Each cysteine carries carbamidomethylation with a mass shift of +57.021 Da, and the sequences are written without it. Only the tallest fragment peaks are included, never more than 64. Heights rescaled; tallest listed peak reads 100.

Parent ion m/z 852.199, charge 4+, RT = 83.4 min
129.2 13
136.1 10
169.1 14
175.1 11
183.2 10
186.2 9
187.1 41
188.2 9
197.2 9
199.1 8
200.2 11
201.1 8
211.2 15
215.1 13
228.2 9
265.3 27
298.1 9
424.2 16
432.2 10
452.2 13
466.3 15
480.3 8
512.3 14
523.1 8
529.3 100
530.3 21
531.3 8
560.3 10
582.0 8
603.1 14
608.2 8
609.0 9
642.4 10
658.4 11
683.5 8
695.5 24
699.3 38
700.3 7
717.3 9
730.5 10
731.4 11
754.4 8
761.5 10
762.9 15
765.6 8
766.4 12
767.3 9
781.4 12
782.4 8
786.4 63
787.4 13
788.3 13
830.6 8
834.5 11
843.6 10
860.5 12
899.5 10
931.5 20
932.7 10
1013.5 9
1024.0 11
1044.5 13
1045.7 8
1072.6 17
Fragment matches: 175.1 -> y_1, 432.2 -> y_3, 529.3 -> y_4, 265.3 -> y_4++, 642.4 -> y_5, 699.3 -> y_6, 786.4 -> y_7, 899.5 -> y_8, 1013.5 -> y_9, 452.2 -> b_4, 761.5 -> b_7, 860.5 -> b_8, 931.5 -> b_9, 466.3 -> b_9++, 603.1 -> b_11++, 695.5 -> b_13++, 1024.0 -> b_19++, 298.1 -> b_3-NH3, 424.2 -> a_4, 1044.5 -> b_10 or y_20++, 136.1 -> imm. Y, 530.3 -> y_4 isotope, 700.3 -> y_6 isotope, 787.4 -> y_7 isotope, 932.7 -> b_9 isotope
Match: VTNHPLVVALCNAYGKPLVSTSANLSGLPPCR
Confidence: very strong, 99%
Theoretical neutral mass: 3404.7697 Da
Intensity explained: 53%
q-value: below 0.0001
Neutral mass: 3404.767 Da

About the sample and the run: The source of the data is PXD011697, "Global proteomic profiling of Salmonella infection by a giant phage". Taxon: Salmonella phage SPN3US. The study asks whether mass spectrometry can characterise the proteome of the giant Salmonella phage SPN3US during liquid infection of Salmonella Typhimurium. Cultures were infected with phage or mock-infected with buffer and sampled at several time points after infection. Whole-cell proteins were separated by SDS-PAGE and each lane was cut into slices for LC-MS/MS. enzyme=trypsin. Which instrument? Orbitrap Fusion Lumos. Fragment m/z values are accurate only to about 0.5.